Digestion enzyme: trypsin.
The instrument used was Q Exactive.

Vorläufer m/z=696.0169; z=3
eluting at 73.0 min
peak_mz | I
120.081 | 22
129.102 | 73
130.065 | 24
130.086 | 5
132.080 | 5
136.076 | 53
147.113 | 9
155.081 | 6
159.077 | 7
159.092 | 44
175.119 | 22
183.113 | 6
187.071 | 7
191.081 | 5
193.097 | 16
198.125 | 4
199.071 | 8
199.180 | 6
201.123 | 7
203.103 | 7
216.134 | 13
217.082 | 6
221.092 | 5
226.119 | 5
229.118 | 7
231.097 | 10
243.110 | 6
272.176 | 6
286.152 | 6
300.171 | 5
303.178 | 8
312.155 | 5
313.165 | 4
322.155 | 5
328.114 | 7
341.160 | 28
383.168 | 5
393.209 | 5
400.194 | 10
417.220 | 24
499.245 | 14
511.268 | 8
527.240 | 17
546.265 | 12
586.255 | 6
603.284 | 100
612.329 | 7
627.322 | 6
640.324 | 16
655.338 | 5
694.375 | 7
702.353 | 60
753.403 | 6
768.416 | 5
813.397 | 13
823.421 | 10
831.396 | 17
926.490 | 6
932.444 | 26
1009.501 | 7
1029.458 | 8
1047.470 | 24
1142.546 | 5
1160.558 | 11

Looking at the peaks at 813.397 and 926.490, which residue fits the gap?
The two peaks differ by 113.093; this matches leucine or isoleucine (L/I), residue mass 113.084.

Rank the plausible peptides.
ASKPGWWLLDTEVGENQR
Conf.: 99%
Runners-up: none in contention

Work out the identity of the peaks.
int. PG = 155.08 | b2 = 159.08 | imm(W) = 159.09 | y1 = 175.12 | int. GE = 187.07 | int. SK-H2O = 198.13 | int. DT-H2O = 199.07 | int. LD-CO = 201.12 | int. TE-CO = 203.10 | int. SK = 216.13 | int. DT = 217.08 | int. LD = 229.12 | int. TE = 231.10 | int. NQ = 243.11 | int. WL-CO = 272.18 | y2-NH3 = 286.15 | int. WL = 300.17 | y2 = 303.18 | int. PGW = 341.16 | y3-NH3 = 400.19 | y3 = 417.22 | int. PGWW = 527.24 | y4 = 546.27 | y5-NH3 = 586.26 | y5 = 603.28 | b6 = 627.32 | int. PGWWL = 640.32 | y6 = 702.35 | b7 = 813.40 | y7 = 831.40 | b8 = 926.49 | y8 = 932.44 | y9-H2O = 1029.46 | y9 = 1047.47 | y10-H2O = 1142.55 | y10 = 1160.56

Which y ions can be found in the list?
y1, y2, y3, y4, y5, y6, y7, y8, y9 and y10.